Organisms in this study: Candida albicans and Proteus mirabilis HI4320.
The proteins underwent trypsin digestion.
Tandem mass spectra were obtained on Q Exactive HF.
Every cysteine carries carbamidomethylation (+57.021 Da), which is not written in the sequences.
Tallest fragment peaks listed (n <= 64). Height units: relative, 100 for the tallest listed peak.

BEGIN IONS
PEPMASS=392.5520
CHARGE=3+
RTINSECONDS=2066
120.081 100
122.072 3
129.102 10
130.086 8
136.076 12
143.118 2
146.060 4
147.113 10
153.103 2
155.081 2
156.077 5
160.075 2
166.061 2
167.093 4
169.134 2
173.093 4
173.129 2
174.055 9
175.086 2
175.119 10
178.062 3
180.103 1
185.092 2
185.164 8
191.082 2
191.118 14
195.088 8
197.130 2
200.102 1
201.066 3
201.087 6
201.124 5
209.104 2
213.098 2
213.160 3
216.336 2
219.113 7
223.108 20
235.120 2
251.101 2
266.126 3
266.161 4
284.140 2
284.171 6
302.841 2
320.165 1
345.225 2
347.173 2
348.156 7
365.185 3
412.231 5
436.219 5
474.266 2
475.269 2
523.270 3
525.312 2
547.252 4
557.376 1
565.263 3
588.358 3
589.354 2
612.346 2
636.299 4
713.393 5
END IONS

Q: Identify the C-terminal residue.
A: Lysine, i.e. K.

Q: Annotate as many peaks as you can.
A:
y1	147.113
y2	284.171
y4	412.231
y5	525.312
y6	612.346
y7	713.393
b2	213.160
y1-18	129.102
y1-17	130.086
y2-18	266.161
a2	185.164
imm(Y)	136.076

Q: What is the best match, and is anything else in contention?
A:
#1 VLSYTSLGAHK: 99%

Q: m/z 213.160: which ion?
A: The signal at m/z 213.160 corresponds to b2, namely the first 2 residues (VL), charge 1+.